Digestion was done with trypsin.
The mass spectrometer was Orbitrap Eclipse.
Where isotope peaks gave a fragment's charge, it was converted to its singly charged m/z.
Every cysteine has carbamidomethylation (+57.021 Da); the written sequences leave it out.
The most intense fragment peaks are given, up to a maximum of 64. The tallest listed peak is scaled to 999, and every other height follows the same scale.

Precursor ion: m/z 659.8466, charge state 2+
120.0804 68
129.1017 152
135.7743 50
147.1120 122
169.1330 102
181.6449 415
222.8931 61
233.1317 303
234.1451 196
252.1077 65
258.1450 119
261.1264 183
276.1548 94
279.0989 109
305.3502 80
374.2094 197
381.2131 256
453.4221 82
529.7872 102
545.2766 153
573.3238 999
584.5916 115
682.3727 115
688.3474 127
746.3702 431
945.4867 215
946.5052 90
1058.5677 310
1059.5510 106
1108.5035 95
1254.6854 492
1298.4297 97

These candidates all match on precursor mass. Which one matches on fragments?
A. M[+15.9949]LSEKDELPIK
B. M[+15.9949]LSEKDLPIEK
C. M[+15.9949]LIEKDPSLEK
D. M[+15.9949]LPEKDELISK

It is C, M[+15.9949]LIEKDPSLEK. b and y ions with a match: 4 for A, 5 for B, 10 for C and 5 for D.

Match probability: 99%
Fragment ions:
129.1017	y1-H2O
147.1120	y1
233.1317	a2
258.1450	y2-H2O
261.1264	b2
276.1548	y2
374.2094	b3
529.7872	y9^2
573.3238	y5
682.3727	b6-CH4SO
688.3474	y6
746.3702	b6
945.4867	y8
1058.5677	y9